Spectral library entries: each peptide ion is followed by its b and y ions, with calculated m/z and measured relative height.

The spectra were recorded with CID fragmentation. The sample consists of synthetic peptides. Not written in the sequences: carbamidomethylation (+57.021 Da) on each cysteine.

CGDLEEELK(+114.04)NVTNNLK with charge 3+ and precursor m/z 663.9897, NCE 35
(589.330 : 100) [y5+] (802.442 : 61) [y7+] (522.793 : 31) [y8++] (688.399 : 25) [y6+]
(829.441 : 21) [y13++] (946.382 : 21) [b8+] (333.086 : 18) [b3+] (651.785 : 18) [b10++]
(833.298 : 17) [b7+] (579.336 : 16) [y9++] (488.283 : 14) [y4+] (575.213 : 14) [b5+]
(708.378 : 13) [y11++] (772.899 : 13) [y12++] (886.955 : 12) [y14++] (701.319 : 10) [b11++]
(704.256 : 9) [b6+] (915.466 : 9) [y15++] (643.857 : 8) [y10++] (374.240 : 6) [y3+]
(446.170 : 6) [b4+] (594.764 : 5) [b9++] (808.865 : 5) [b13++] (865.886 : 5) [b14++]
(1044.580 : 5) [y8+] (218.059 : 3) [b2+] (260.197 : 3) [y2+] (751.843 : 3) [b12++]
(922.428 : 3) [b15++] (1188.520 : 3) [b9+] (401.725 : 1) [y7++] (1286.706 : 1) [y10+]

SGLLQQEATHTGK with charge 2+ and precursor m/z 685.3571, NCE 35
(871.427 : 100) [y8+] (999.485 : 88) [y9+] (556.788 : 84) [y10++] (614.326 : 77) [y6+]
(743.368 : 71) [y7+] (258.145 : 49) [b3+] (543.289 : 44) [y5+] (305.182 : 31) [y3+]
(442.241 : 31) [y4+] (1065.532 : 29) [b10+] (1166.580 : 29) [b11+] (371.229 : 26) [b4+]
(613.330 : 21) [y11++] (1112.569 : 21) [y10+] (499.287 : 18) [b5+] (500.246 : 15) [y9++]
(756.389 : 15) [b7+] (627.346 : 13) [b6+] (827.426 : 12) [b8+] (928.473 : 12) [b9+]
(1223.601 : 10) [b12+] (204.134 : 5) [y2+] (641.841 : 5) [y12++] (372.188 : 4) [y7++]
(612.304 : 3) [b12++] (436.217 : 2) [y8++] (583.794 : 1) [b11++] (1225.654 : 1) [y11+]

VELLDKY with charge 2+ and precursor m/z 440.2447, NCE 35
(651.371 : 100) [y5+] (229.118 : 53) [b2+] (538.287 : 26) [y4+] (342.202 : 15) [b3+]
(425.203 : 14) [y3+] (698.408 : 14) [b6+] (182.081 : 10) [y1+] (570.313 : 6) [b5+]
(780.414 : 6) [y6+] (326.189 : 5) [y5++] (455.286 : 4) [b4+] (310.176 : 3) [y2+]

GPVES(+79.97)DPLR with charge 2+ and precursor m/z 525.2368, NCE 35
(496.726 : 100) [y8++] (385.256 : 72) [y3+] (796.324 : 41) [y6+] (667.281 : 38) [y5+]
(665.218 : 31) [b6+] (254.150 : 30) [b3+] (448.200 : 27) [y7++] (500.283 : 26) [y4+]
(383.193 : 24) [b4+] (895.392 : 21) [y7+] (175.119 : 20) [y1+] (155.081 : 9) [b2+]
(875.355 : 9) [b8+] (288.203 : 6) [y2+] (398.665 : 6) [y6++] (250.645 : 4) [y4++]
(550.191 : 4) [b5+] (334.144 : 3) [y5++] (762.271 : 2) [b7+]

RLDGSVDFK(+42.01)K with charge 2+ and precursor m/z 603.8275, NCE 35
(743.368 : 100) [b7+] (464.287 : 71) [y3+] (1060.542 : 51) [b9+] (385.219 : 42) [b3+]
(822.436 : 42) [y7+] (890.437 : 29) [b8+] (317.218 : 16) [y2+] (628.341 : 8) [b6+]
(579.314 : 6) [y4+] (937.463 : 4) [y8+] (530.775 : 3) [b9++] (1050.547 : 3) [y9+]
(270.192 : 2) [b2+] (529.273 : 2) [b5+] (678.382 : 2) [y5+] (442.241 : 1) [b4+]

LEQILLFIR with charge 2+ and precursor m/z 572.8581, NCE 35
(435.271 : 100) [y3+] (548.355 : 84) [y4+] (902.582 : 75) [y7+] (661.440 : 72) [y5+]
(710.445 : 63) [b6+] (451.795 : 43) [y7++] (597.361 : 42) [b5+] (774.524 : 41) [y6+]
(243.134 : 33) [b2+] (484.277 : 33) [b4+] (288.203 : 31) [y2+] (371.193 : 31) [b3+]
(857.513 : 26) [b7+] (970.597 : 23) [b8+] (175.119 : 8) [y1+] (516.316 : 7) [y8++]
(1031.625 : 2) [y8+]

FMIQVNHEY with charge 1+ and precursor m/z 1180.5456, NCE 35
(999.472 : 100) [b8+] (870.429 : 49) [b7+] (562.226 : 20) [y4+] (902.437 : 13) [y7+]
(661.294 : 11) [y5+] (448.183 : 10) [y3+] (619.327 : 6) [b5+] (789.353 : 6) [y6+]
(733.370 : 5) [b6+] (520.259 : 3) [b4+] (1033.477 : 2) [y8+]

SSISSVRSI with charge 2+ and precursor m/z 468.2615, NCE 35
(648.367 : 100) [y6+] (561.288 : 47) [b6+] (381.229 : 44) [y7++] (375.235 : 41) [y3+]
(402.714 : 21) [b8++] (474.303 : 21) [y4+] (717.389 : 20) [b7+] (761.452 : 20) [y7+]
(219.134 : 12) [y2+] (288.155 : 11) [b3+] (804.421 : 8) [b8+] (175.071 : 7) [b2+]
(462.219 : 7) [b5+] (424.745 : 4) [y8++] (359.198 : 2) [b7++]

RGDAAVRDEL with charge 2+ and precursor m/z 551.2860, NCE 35
(421.217 : 100) [b8++] (773.415 : 66) [y7+] (329.157 : 42) [b3+] (485.739 : 36) [b9++]
(471.231 : 18) [b5+] (363.704 : 17) [b7++] (570.299 : 15) [b6+] (945.464 : 9) [y9+]
(702.378 : 5) [y6+] (400.194 : 4) [b4+] (532.273 : 4) [y4+] (888.442 : 4) [y8+]
(214.130 : 3) [b2+] (376.171 : 3) [y3+] (473.235 : 3) [y9++] (631.341 : 2) [y5+]
(726.401 : 1) [b7+]

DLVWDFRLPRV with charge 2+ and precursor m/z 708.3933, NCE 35
(650.880 : 100) [y10++] (394.250 : 73) [y6++] (649.854 : 12) [b10++] (544.804 : 9) [y8++]
(787.494 : 8) [y6+] (484.324 : 6) [y4+] (594.338 : 6) [y9++] (629.293 : 6) [b5+]
(229.118 : 5) [b2+] (328.187 : 5) [b3+] (371.240 : 5) [y3+] (932.462 : 5) [b7+]
(1045.547 : 5) [b8+] (514.266 : 3) [b4+] (640.425 : 3) [y5+] (902.521 : 3) [y7+]
(451.764 : 2) [y7++] (523.277 : 2) [b8++] (571.803 : 2) [b9++]